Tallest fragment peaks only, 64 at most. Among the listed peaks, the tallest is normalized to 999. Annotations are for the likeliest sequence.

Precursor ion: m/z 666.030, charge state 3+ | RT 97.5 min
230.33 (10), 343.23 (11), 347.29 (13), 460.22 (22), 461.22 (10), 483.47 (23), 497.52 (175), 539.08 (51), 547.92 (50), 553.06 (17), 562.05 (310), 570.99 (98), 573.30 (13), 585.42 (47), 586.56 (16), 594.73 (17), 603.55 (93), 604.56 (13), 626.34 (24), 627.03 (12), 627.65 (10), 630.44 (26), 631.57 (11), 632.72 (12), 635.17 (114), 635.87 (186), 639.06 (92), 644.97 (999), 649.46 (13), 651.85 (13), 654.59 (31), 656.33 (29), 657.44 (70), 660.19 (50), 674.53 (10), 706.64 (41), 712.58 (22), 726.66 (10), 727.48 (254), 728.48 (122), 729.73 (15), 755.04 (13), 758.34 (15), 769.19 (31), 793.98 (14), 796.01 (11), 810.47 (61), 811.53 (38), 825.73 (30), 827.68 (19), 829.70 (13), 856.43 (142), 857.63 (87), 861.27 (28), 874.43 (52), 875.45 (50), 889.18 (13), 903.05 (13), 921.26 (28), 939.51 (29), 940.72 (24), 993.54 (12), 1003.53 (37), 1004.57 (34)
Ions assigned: 460.22 [y4], 630.44 [y6 +GL], 874.43 [y8 +M[Oxidation]P], 1003.53 [y9 +E], 570.99 [y10²⁺ +H], 706.64 [y13²⁺ +AAE], 585.42 [b3 +[TMT6plex]-LIE], 656.33 [b4 +A], 856.43 [b6 +AE], 497.52 [b7²⁺ +H], 562.05 [b8²⁺ +E], 712.58 [b11²⁺ +M[Oxidation]PG], 635.17 [y11²⁺ or b9²⁺], 727.48 [y7 or b5], 586.56 [b3 M+1], 631.57 [y6 M+1]
Candidate: [TMT6plex]-LIEAAEHEM[Oxidation]PGLLATR
Posterior probability: 98%
Other candidates: none
Mods: a TMT 6/10/11-plex tag on the N-terminus and oxidation on M9
Intensity explained: 35%
Cleavages seen: 8 of 15
Protein: Adenosylhomocysteinase (PAPYR_7721, A0ABQ8UEP3)
Neutral mass: 1995.068 Da
Stretches of unproven order: L1-E3, A5-E6, M9-P10, L13-R16

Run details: The sample is from Paratrimastix pyriformis. Conditions of this sample: material: cells; tmt channels: differential centrifugation subcellular fractions (LOPIT). Digestion was done with trypsin. The instrument in this experiment was Orbitrap Fusion; ions were fragmented by CID. Fragment tolerance: 0.5 m/z.